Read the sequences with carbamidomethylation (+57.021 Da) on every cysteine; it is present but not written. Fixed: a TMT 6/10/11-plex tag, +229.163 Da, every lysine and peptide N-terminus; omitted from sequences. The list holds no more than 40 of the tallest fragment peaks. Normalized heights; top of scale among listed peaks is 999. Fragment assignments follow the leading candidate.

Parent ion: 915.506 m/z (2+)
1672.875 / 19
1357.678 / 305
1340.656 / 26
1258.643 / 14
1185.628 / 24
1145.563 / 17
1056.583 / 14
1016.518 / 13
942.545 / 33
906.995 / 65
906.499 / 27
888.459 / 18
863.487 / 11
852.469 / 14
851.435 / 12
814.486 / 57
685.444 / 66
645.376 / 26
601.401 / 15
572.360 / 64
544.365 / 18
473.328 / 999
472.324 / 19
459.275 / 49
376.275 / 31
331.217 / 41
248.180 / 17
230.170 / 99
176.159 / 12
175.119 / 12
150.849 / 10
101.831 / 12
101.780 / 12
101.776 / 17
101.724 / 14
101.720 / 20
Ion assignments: 376.275 is y1, 473.328 is y2, 645.376 is y4, 888.459 is y6, 1016.518 is y7, 1145.563 is y8, 1258.643 is y9, 331.217 is b1, 459.275 is b2, 572.360 is b3, 685.444 is b4, 814.486 is b5, 942.545 is b6, 1056.583 is b7, 1185.628 is b8, 1357.678 is b10, 1340.656 is b10-NH3, 544.365 is a3, 906.499 is precursor-H2O++, 906.995 is precursor-NH3++, 230.170 is whole tag
Candidate: TQLLEQNEGDPK
Certainty: very high
Calculated mass: 1828.9936 Da
Matched intensity: 90%
Backbone bonds with an ion: 10 of 11
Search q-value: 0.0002
Order not fixed by the main ion series: G9-D10

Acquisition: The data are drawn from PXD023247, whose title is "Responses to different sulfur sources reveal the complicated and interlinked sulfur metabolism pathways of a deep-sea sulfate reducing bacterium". The sample is from Oceanidesulfovibrio marinus. The sample: run type: fraction series; strain: CS1; material: cells. Digestion was done with trypsin. Tandem mass spectra were obtained on Q Exactive Plus by means of HCD fragmentation.